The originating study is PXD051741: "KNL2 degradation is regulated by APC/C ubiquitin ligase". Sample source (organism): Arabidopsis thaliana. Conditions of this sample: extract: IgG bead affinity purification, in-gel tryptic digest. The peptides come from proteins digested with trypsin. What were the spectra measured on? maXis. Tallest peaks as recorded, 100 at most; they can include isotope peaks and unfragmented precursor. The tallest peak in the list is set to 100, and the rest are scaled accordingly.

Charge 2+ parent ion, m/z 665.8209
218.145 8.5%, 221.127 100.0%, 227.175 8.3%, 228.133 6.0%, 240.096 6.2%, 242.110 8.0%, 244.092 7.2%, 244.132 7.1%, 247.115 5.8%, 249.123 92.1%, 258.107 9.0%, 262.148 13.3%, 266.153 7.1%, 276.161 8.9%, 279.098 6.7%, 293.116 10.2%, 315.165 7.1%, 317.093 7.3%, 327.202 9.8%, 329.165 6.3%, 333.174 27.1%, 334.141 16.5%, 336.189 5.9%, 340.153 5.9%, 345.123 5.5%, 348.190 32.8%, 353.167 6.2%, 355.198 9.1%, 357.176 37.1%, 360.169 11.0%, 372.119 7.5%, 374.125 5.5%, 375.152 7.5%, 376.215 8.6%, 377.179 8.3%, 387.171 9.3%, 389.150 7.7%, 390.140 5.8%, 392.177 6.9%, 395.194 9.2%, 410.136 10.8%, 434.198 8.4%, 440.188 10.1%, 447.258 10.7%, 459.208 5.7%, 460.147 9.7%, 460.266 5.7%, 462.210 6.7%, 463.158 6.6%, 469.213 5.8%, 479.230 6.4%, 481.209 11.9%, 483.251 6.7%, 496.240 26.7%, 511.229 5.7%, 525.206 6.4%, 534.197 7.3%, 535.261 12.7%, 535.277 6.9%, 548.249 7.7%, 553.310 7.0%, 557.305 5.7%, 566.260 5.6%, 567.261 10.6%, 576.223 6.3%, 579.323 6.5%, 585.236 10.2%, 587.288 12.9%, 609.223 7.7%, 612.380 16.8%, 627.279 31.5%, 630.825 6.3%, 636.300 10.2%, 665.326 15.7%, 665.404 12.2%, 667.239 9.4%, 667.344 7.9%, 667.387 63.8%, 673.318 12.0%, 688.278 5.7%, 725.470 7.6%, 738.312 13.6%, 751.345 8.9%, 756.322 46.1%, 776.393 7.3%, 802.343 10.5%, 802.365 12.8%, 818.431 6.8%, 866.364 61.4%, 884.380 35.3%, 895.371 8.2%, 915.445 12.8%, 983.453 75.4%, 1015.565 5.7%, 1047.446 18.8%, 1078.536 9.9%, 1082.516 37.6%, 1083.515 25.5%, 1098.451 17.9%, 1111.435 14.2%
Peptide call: TFVVQEMYDAK (almost certain)
Theoretical neutral mass: 1329.6275 Da | Share of listed intensity explained: 50% | Cleavages seen: 7 of 10 | Neutral mass: 1329.627 Da | Residues the ladder does not order: T1-F2, D9-K11
Ion assignments: 221.127 a2, 228.133 internal-VQ, 240.096 internal-QE-H2O, 249.123 b2, 258.107 internal-QE, 279.098 internal-YD, 315.165 y3-H2O, 327.202 internal-VVQ, 333.174 y3, 348.190 b3, 357.176 internal-VQE, 389.150 internal-QEM, 410.136 internal-MYD, 447.258 b4, 496.240 y4, 557.305 b5-H2O, 627.279 y5, 738.312 y6-H2O, 756.322 y6, 866.364 y7-H2O, 884.380 y7, 983.453 y8, 1082.516 y9, 1083.515 y9 13C